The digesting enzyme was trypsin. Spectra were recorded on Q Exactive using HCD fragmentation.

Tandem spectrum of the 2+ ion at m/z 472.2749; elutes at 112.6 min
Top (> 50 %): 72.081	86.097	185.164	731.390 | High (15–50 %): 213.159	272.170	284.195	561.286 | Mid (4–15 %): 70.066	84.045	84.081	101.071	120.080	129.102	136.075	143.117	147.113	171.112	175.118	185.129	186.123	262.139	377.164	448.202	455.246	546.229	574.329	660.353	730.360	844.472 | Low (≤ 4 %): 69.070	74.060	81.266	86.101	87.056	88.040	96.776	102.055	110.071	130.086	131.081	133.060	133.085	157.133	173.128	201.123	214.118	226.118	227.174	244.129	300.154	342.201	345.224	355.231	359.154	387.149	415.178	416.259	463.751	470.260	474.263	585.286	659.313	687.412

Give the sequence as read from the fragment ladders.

The precursor ion at m/z 472.2749 carries charge 2+, so its neutral mass is 942.535 Da.

y series from the C-terminal end, starting value H2O + H+ (19.018):
y1 147.113: +128.095 = K
y2 262.139: +115.026 = D
y3 377.164: +115.025 = D
y4 448.202: +71.038 = A
y5 561.286: +113.084 = L/I
y6 660.353: +99.067 = V
y7 731.390: +71.037 = A
y8 844.472: +113.082 = L/I
From the last y ion to the intact peptide (MH+): 99.07 = V

The b ions, taken from the N-terminus, build up from a proton (1.007):
b2 213.159: +212.152 = a gap, perhaps L/I + V
b3 284.195: +71.036 = A

VIAVLADDK is the matched peptide, and its calculated mass is 942.539 Da. Note that the steps do not separate L from I.

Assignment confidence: almost certain, 99%
Labelled peaks:
72.081 → imm(V)
84.081 → imm(K-NH3)
86.097 → imm(L/I)
88.040 → imm(D)
129.102 → y1-H2O
130.086 → y1-NH3
143.117 → int. AV-CO
147.113 → y1
157.133 → int. IA-CO
171.112 → int. AV
185.129 → int. IA
185.164 → a2
213.159 → b2
244.129 → y2-H2O
262.139 → y2
284.195 → b3
300.154 → int. LAD
355.231 → int. AVLA
359.154 → y3-H2O
377.164 → y3
415.178 → int. LADD
448.202 → y4
561.286 → y5
660.353 → y6
731.390 → y7
844.472 → y8
Looks chimeric with: KEQC[Carbamidomethyl]LALGTQLR (3+, m/z 472.92): y1 175.118, y3 416.259, b4 546.229, y5 574.329, b5 659.313, y6 687.412